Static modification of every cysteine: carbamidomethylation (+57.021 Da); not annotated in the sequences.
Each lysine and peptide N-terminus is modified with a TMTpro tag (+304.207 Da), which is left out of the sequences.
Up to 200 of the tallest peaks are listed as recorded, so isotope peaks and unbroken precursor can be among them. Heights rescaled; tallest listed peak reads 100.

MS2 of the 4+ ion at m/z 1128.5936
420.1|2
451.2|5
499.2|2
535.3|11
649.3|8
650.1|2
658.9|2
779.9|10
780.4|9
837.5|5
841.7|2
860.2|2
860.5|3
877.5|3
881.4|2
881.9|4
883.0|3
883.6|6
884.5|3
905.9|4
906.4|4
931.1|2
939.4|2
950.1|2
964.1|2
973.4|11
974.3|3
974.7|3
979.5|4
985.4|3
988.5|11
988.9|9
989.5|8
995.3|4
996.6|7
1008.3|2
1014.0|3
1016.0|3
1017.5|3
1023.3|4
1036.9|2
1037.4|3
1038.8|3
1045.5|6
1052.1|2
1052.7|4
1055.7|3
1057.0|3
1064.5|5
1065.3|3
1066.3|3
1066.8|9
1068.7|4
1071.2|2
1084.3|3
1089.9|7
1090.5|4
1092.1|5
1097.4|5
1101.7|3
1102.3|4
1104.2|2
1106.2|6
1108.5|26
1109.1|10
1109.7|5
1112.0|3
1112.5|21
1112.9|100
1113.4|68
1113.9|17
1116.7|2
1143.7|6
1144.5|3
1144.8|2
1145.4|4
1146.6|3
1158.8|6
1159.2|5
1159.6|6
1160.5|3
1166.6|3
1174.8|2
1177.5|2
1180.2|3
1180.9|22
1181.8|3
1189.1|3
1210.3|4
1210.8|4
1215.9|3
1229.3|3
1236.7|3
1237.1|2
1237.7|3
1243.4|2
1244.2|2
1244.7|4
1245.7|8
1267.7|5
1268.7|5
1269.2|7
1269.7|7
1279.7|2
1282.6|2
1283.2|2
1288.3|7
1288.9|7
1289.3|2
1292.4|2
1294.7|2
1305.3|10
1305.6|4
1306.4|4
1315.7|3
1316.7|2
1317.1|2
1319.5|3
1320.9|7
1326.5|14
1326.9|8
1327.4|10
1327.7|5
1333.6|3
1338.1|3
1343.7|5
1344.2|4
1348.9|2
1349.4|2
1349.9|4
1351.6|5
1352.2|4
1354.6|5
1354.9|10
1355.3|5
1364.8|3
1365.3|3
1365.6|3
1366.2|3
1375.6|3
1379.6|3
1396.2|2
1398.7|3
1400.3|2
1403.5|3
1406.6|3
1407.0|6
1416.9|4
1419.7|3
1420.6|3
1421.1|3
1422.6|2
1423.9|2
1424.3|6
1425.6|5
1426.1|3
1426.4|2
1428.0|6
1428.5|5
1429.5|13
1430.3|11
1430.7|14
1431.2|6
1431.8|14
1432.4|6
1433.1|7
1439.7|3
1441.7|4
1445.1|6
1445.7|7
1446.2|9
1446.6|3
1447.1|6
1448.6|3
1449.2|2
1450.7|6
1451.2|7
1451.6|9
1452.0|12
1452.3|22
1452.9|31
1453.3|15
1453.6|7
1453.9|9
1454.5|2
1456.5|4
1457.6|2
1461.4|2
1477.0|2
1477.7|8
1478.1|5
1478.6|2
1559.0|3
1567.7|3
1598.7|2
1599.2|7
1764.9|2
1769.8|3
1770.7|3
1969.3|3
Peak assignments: 451.2 y1+ +K; 883.6 y2+ +K; 996.6 y3+ +L; 1143.7 y4+ +F; 1559.0 y8+; 779.9 y8++; 535.3 b2+ +DD; 649.3 b3+ +N; 860.5 b5+ +PN; 973.4 b6+ +L; 988.5 b15++; 1326.5 y17++ or y29+++; 650.1 b3+ M+1; 884.5 y2+ M+1; 974.3 b6+ M+1
Leading candidate: DDNPNLPPLVRPEVDVM[Oxidation]CTAFHDNEATFLKK - firm
PTMs: oxidation on M17
Molecular formula: C181[13C]21H319N45[15N]6O60S2
Mass error: +0.1 ppm
Share of listed intensity explained: 9%
Residues the ladder does not order: D1-D2, P4-N5, P7-D15, V16-D23, N24-T27

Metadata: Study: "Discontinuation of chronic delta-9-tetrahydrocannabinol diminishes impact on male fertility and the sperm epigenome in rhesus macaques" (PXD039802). Organism(s): Macaca mulatta. The sample: run type: fraction series; material: seminal fluid; mixed conditions: pre-THC, moderate THC, heavy THC and post-discontinuation samples plus pooled reference. The digest was prepared with trypsin. Which instrument? Orbitrap Fusion. Fragment masses are of low resolution, good to about 0.5 m/z.